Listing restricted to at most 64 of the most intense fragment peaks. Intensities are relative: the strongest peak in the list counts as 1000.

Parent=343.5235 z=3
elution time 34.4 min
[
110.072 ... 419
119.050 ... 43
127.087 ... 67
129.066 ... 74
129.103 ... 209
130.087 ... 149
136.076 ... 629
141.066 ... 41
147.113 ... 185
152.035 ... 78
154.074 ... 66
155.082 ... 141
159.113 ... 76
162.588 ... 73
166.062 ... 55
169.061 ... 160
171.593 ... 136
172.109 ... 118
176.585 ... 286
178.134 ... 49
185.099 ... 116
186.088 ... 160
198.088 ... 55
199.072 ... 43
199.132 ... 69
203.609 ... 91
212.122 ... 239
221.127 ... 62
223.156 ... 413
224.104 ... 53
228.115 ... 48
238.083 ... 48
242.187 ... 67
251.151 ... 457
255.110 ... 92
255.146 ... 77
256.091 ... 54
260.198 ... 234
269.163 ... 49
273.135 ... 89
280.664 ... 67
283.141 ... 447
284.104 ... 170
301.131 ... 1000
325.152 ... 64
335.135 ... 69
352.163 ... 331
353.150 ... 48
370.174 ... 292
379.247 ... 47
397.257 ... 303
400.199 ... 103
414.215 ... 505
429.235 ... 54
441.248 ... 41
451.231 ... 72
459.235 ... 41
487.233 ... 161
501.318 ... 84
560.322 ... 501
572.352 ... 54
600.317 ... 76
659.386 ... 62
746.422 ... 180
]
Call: PGQSVYHIK
P(correct): 99%
Modified residues: none
Calculated monoisotopic mass: 1027.5451 Da
Precursor error: +3.5 ppm
Bonds covered: 7 of 8
Protein: Ubiquitin carboxyl-terminal hydrolase MINDY-2 (MINDY2, Q8NBR6)
Position in protein: 238-246
Protein's organism: Homo sapiens
Precursor neutral mass: 1027.549 Da
Order not shown by the fragments: P1-G2
Labelled peaks: 110.072 (H immonium), 127.087 (a(2)), 129.103 (y(1)-18), 130.087 (y(1)-17), 136.076 (Y immonium), 147.113 (y(1)), 155.082 (b(2)), 186.088 (int. GQ), 199.132 (y(3)^2), 223.156 (int. HI-28), 242.187 (y(2)-18), 251.151 (int. HI), 255.146 (a(3)), 260.198 (y(2)), 273.135 (int. YH-28), 280.664 (y(4)^2), 283.141 (b(3)), 301.131 (int. YH), 352.163 (b(4)-18), 353.150 (b(4)-17), 370.174 (b(4)), 379.247 (y(3)-18), 397.257 (y(3)), 400.199 (int. VYH), 414.215 (int. YHI), 429.235 (y(7)-17^2), 451.231 (b(5)-18), 487.233 (int. SVYH), 560.322 (y(4)), 659.386 (y(5)), 746.422 (y(6))

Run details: The origin of the sample is Homo sapiens. Method used for fragmentation: HCD.